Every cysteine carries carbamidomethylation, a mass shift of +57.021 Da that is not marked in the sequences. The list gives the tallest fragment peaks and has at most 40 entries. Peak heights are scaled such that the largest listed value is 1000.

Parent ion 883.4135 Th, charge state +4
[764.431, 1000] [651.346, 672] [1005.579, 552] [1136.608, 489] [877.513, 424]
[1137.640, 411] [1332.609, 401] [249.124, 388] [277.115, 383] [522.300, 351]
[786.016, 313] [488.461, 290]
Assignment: EFLWQEGHSAFATFEEAADEVMQILELYAR
Chance of being right: 90%
Formula: C161H232N38O50S | Precursor mass error: -7.1 ppm
Fragment matches: y4 at 522.300, y5 at 651.346, y6 at 764.431, y7 at 877.513, y8 at 1005.579, y9 at 1136.608, b2 at 277.115, b11 at 1332.609, a2 at 249.124

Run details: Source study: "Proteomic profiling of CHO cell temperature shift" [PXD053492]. Species sampled: Cricetulus griseus. The sample: strain: CHO-K1 (monoclonal antibody producing); material: cells; medium: SFM-II; treatment: 37 °C (no shift). The proteins underwent trypsin digestion. For these measurements the instrument was Orbitrap Eclipse and fragmentation was done by HCD.